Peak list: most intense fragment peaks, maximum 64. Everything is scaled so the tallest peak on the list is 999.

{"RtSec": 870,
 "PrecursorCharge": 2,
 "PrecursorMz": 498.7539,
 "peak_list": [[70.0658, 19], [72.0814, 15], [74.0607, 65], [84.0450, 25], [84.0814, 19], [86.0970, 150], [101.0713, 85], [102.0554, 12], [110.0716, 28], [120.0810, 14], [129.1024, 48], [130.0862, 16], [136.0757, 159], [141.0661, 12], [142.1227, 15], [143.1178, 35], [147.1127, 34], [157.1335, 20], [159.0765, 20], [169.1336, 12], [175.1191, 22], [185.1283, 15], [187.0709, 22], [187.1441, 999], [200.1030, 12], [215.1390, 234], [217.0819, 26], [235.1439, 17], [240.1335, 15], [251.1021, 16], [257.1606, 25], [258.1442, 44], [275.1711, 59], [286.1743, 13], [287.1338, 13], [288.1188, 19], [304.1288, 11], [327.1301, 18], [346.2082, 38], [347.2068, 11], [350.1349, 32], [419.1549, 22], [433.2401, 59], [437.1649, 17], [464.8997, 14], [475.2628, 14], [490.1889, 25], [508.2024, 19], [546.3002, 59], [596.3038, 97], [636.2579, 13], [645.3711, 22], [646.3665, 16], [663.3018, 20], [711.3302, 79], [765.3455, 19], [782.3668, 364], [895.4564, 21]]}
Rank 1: TLADYSAQK - 0.99
Calculated mass: 995.4924 Da; Species: Homo sapiens; Residues whose order the peaks leave open: none
Peaks accounted for:
147.11 y1 +K
275.17 y2 +Q
346.21 y3 +A
433.24 y4 +S
596.30 y5 +Y
711.33 y6 +D
782.37 y7 +A
895.46 y8 +L
215.14 b2 +TL
286.17 b3 +A
129.10 y1-H2O
130.09 y1-NH3
257.16 y2-H2O
258.14 y2-NH3
765.35 y7-NH3
74.06 a1
187.14 a2
141.07 SA-H2O internal
157.13 LA-CO internal
159.08 SA internal
185.13 LA internal
187.07 AD internal
200.10 AQ internal
251.10 YS internal
287.13 SAQ internal
350.13 ADY internal
437.16 ADYS internal
84.05 immonium Q-NH3
84.08 immonium K-NH3
86.10 immonium L/I
101.07 immonium Q
136.08 immonium Y

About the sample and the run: Sample organism: Homo sapiens. Conditions of this sample: run type: fraction series; strain: Hep3B; material: cells; health: hepatocellular carcinoma; method: Q Exactive, data-dependent LC-MS/MS; fraction: fraction 19. Fragmentation: HCD.